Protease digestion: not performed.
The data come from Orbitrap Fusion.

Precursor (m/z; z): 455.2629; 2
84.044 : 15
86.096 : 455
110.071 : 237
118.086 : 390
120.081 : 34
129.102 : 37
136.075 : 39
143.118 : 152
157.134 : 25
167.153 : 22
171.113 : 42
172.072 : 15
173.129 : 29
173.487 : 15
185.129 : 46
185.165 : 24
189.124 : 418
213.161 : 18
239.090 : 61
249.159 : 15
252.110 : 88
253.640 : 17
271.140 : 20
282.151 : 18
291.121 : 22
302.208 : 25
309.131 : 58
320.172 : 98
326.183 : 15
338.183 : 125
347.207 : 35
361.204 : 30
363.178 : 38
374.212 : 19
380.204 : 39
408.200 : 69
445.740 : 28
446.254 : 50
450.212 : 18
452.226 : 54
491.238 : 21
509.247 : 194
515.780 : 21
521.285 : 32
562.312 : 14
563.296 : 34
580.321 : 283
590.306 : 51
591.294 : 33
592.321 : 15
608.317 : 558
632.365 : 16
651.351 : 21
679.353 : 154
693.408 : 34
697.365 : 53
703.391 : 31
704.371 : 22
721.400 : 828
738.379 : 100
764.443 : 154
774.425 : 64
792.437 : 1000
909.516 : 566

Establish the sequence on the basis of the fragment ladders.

Neutral precursor mass: 908.511 Da, from m/z 455.2629 at charge 2+.

The y series goes from the C-terminus, and its starting value is water plus a proton (19.018):
y1 118.086: +99.068 = V
y2 189.124: +71.038 = A
y3 302.208: +113.084 = L/I
What is left from the last y ion to MH+: 607.31 = a stretch of undetermined residues

b ladder, starting at 1.007 for a proton, read from the N-terminus:
b ion 338.183: +337.176 = a stretch of undetermined residues
b ion 452.226: +114.043 = N
b ion 509.247: +57.021 = G
b ion 608.317: +99.070 = V
b ion 721.400: +113.083 = L/I
b ion 792.437: +71.037 = A
The whole peptide (MH+ - H2O) lies 99.07 above the last b ion, matching V

These singly charged ions give only part of the sequence: {337.176}NGVLAV. Each L may be isoleucine.

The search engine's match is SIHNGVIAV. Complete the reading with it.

SIH weighs 337.175, for the gap of 337.176.
Peptide mass: 908.508 Da (calculated).

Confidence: 99%
Fragment matches: 792.44 = b(8); 721.40 = b(7); 909.52 = precursor; 608.32 = b(6); 86.10 = imm. L/I; 189.12 = y(2); 118.09 = y(1); 580.32 = a(6); 110.07 = imm. H; 509.25 = b(5); 764.44 = a(8); 338.18 = b(3); 320.17 = b(3)-H2O; 252.11 = int HN; 408.20 = int HNGV; 774.43 = b(8)-H2O; 309.13 = int HNG; 452.23 = b(4); 590.31 = b(6)-H2O; 446.25 = precursor-H2O²⁺; 185.13 = int IA; 171.11 = y(2)-H2O; 693.41 = a(7); 591.29 = b(6)-NH3; 703.39 = b(7)-H2O; 361.20 = b(7)²⁺; 173.13 = a(2); 157.13 = int IA-CO; 302.21 = y(3); 185.17 = int VI-CO; 704.37 = b(7)-NH3; 491.24 = b(5)-H2O; 271.14 = int NGV; 213.16 = int VI; 172.07 = int NG